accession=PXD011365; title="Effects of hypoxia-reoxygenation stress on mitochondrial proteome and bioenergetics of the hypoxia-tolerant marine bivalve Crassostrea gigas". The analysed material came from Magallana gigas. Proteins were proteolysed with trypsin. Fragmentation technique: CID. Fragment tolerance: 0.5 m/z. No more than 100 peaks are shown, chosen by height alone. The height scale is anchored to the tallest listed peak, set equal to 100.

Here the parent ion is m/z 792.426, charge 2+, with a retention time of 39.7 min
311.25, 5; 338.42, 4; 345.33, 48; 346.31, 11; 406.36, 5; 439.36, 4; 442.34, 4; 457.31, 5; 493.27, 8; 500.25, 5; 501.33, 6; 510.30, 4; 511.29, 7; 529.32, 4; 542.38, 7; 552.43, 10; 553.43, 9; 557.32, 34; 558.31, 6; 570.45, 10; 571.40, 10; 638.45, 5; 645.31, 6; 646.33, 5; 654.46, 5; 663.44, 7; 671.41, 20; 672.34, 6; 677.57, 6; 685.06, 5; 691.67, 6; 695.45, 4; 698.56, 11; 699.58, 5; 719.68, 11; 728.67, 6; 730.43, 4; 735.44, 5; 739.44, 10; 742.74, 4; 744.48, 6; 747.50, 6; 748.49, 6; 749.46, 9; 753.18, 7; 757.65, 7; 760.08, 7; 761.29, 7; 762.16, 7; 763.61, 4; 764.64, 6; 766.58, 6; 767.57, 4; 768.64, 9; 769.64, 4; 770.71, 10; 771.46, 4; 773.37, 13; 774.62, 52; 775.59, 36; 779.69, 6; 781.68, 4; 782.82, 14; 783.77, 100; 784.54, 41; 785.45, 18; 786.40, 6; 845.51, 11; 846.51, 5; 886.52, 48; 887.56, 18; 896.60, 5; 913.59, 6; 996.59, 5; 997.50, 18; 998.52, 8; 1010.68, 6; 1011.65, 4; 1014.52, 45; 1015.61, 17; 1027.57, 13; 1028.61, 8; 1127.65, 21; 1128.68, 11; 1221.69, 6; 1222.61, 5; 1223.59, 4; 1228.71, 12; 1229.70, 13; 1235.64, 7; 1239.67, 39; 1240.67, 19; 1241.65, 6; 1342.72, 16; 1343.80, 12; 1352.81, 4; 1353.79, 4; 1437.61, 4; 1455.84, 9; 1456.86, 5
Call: KLNTLQTNNPDLGR
Assignment confidence: 99%
Theoretical neutral mass: 1582.8427 Da
Bond coverage: 11 of 13
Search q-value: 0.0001
Order not fixed by the main ion series: P10-D11, G13-R14
Assignments:
  345.33 y3 +LGR
  557.32 y5 +PD
  671.41 y6 +N
  785.45 y7 +N
  886.52 y8 +T
  1014.52 y9 +Q
  1127.65 y10 +L
  1228.71 y11 +T
  1342.72 y12 +N
  1455.84 y13 +L
  457.31 b4
  570.45 b5 +L
  698.56 b6 +Q
  913.59 b8 +TN
  1027.57 b9 +N
  1239.67 b11 +PD
  1352.81 b12 +L
  442.34 y4-H2O
  654.46 y6-NH3
  996.59 y9-H2O
  997.50 y9-NH3
  719.68 y13-H2O++
  338.42 b3-H2O
  439.36 b4-H2O
  552.43 b5-H2O
  896.60 b8-NH3
  1010.68 b9-NH3
  1221.69 b11-H2O
  542.38 a5
  783.77 precursor-H2O++
  558.31 y5 M+1
  672.34 y6 M+1
  699.58 b6 M+1
  786.40 y7 M+1
  887.56 y8 M+1
  998.52 y9-NH3 M+1
  1011.65 b9-NH3 M+1
  1015.61 y9 M+1
  1028.61 b9 M+1
  1128.68 y10 M+1
  1240.67 b11 M+1
  1343.80 y12 M+1
  1353.79 b12 M+1
  1456.86 y13 M+1